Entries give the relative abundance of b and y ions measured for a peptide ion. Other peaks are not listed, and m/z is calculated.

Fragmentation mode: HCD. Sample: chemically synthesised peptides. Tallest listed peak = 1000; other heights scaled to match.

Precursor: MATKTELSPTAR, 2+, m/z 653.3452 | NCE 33
175.119|90 "y1"
203.085|170 "b2"
246.156|20 "y2"
304.133|130 "b3"
432.228|50 "b4"
444.257|160 "y4"
501.783|220 "y9^2"
531.289|280 "y5"
533.275|90 "b5"
552.306|210 "y10^2"
587.825|90 "y11^2"
644.373|390 "y6"
662.318|40 "b6"
773.415|390 "y7"
775.402|30 "b7"
862.434|30 "b8"
874.463|1000 "y8"
1002.558|140 "y9"
1103.605|100 "y10"
1174.643|30 "y11"

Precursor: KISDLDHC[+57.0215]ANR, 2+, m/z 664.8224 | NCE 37
175.119|133 "y1"
242.186|71 "b2"
289.162|41 "y2"
329.148|92 "y5^2"
329.218|41 "b3"
360.199|102 "y3"
386.661|41 "y6^2"
443.203|82 "y7^2"
444.245|61 "b4"
500.717|51 "y8^2"
520.230|235 "y4"
544.233|235 "y9^2"
557.329|10 "b5"
600.775|71 "y10^2"
657.289|1000 "y5"
672.356|31 "b6"
772.315|276 "y6"
809.415|20 "b7"
885.400|296 "y7"
1000.427|122 "y8"
1087.458|674 "y9"
1200.543|184 "y10"

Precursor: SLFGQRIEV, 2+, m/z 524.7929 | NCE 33
118.086|60 "y1"
201.123|240 "b2"
348.192|10 "b3"
424.735|40 "y7^2"
516.314|50 "y4"
644.373|90 "y5"
689.373|60 "b6"
701.394|650 "y6"
802.457|20 "b7"
848.462|1000 "y7"
931.500|30 "b8"

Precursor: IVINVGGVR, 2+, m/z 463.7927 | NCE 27
175.119|20 "y1"
213.160|430 "b2"
326.244|20 "b3"
331.209|30 "y3"
357.716|50 "y7^2"
388.230|240 "y4"
440.287|30 "b4"
487.299|140 "y5"
539.355|10 "b5"
601.342|430 "y6"
714.426|1000 "y7"
813.494|120 "y8"

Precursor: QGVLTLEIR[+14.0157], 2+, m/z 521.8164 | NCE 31
186.087|170 "b2"
189.135|110 "y1"
285.156|340 "b3"
302.219|360 "y2"
323.200|20 "y5^2"
379.742|20 "y6^2"
398.240|20 "b4"
431.261|250 "y3"
544.345|560 "y4"
645.393|1000 "y5"
758.477|750 "y6"
857.545|220 "y7"
914.567|140 "y8"

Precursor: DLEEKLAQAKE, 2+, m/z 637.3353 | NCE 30
148.060|120 "y1"
229.118|1000 "b2"
276.155|720 "y2"
347.193|470 "y3"
358.161|470 "b3"
394.237|30 "y7^2"
458.759|150 "y8^2"
464.243|50 "b8^2"
475.251|220 "y4"
487.203|230 "b4"
499.761|20 "b9^2"
523.280|440 "y9^2"
546.288|470 "y5"
563.809|80 "b10^2"
579.822|460 "y10^2"
615.298|90 "b5"
659.372|450 "y6"
728.383|300 "b6"
787.467|400 "y7"
799.420|320 "b7"
916.510|440 "y8"
927.478|240 "b8"
998.515|390 "b9"
1045.552|410 "y9"
1126.610|40 "b10"